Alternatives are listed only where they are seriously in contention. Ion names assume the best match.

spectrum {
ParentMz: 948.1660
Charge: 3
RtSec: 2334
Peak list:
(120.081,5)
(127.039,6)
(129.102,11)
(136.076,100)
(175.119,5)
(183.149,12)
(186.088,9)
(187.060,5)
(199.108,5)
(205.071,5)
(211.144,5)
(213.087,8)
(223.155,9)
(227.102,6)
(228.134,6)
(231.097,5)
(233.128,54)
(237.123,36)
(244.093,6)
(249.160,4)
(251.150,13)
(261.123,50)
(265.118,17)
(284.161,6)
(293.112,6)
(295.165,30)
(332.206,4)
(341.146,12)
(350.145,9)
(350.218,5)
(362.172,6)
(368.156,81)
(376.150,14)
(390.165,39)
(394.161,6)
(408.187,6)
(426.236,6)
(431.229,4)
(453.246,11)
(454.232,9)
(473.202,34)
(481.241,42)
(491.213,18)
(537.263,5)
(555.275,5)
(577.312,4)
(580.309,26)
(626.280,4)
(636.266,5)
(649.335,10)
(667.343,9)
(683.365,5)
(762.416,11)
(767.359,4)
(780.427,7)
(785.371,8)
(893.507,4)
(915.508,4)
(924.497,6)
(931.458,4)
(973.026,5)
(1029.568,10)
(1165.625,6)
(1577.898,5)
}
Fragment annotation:
y2 +YI	295.165
y6	785.371
b2 +TE	231.097
b3 +H	368.156
b4 +I	481.241
b5 +V	580.309
b6 +S	667.343
b7 +L	780.427
b10 +KEQ	1165.625
b16++	924.497
b17++ +P	973.026
b18++ +I	1029.568
y6-H2O	767.359
b2-H2O	213.087
b3-H2O	350.145
b6-H2O	649.335
b7-H2O	762.416
a4	453.246
int PI-CO	183.149
int TP	199.108
int PI	211.144
int HI-CO	223.155
int PE	227.102
int NI	228.134
int PY-CO	233.128
int TY-CO	237.123
int EN	244.093
int HI	251.150
int PY	261.123
int TY	265.118
int YE	293.112
int PEN	341.146
int HIV	350.218
int YET-H2O	376.150
int PYE	390.165
int YET	394.161
int NITP	426.236
int PENI	454.232
int PYET	491.213
int PENIT	555.275
Imm-Y	136.076
Proposed peptide: TEHIVSLKEQKPENITPIPYETYI
Match confidence: 90%
Molecular formula: C130H204N30O41
Monoisotopic mass: 2841.4800 Da
Share of listed intensity explained: 83%
Source protein: 60S ribosomal protein L21-A (AA0117_g11844, A0A177E366)
Location: 137-160

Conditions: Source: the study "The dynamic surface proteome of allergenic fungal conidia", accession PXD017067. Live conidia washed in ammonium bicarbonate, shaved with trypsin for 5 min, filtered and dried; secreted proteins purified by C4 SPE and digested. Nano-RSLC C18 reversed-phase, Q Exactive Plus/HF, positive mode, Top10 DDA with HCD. Recorded for this sample: organism: Alternaria alternata; material: resting conidia. The digesting enzyme was trypsin.